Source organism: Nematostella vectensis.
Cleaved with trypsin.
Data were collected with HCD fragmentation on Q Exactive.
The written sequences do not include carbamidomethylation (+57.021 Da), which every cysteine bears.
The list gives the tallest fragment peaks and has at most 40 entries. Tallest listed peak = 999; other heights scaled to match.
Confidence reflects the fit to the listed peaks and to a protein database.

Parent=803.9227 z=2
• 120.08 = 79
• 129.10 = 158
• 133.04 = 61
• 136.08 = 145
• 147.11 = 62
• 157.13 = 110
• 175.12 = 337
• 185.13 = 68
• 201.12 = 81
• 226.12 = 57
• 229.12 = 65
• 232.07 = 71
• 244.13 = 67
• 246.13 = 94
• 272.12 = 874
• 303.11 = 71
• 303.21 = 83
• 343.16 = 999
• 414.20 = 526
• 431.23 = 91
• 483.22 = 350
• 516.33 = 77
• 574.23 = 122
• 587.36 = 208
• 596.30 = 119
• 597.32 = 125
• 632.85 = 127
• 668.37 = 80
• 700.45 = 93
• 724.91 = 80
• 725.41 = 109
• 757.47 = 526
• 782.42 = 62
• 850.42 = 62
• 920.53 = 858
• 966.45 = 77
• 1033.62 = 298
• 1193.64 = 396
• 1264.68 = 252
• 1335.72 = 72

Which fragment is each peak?
y(1)+ +R	175.12
y(2)+ +K	303.21
y(4)+ +NV	516.33
y(5)+ +A	587.36
y(6)+ +L	700.45
y(7)+ +G	757.47
y(8)+ +Y	920.53
y(9)+ +I	1033.62
y(10)+ +C	1193.64
y(10)++	597.32
y(11)+ +A	1264.68
y(11)++	632.85
y(12)+ +A	1335.72
y(12)++	668.37
y(13)++ +L	724.91
b(2)+ +[+43.0058]-DL	272.12
b(3)+ +A	343.16
b(4)+ +A	414.20
b(5)+ +C	574.23
a(2)+	244.13
LA-CO internal	157.13
LA internal	185.13
AC internal	232.07
AAC internal	303.11
imm(C(cam))	133.04
imm(Y)	136.08
y(13)++ iso1	725.41

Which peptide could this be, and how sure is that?
[+43.0058]-DLAACIYGLANVKR
Confidence in the match: fairly high
Competing matches: none in contention

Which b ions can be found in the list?
b2, b3, b4 and b5.

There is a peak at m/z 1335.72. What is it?
mz=1335.72; ion=y(12)+; description=the last 12 residues (AACIYGLANVKR), charge 1+

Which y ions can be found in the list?
y1, y2, y4, y5, y6, y7, y8, y9, y10, y11, y12 and y13.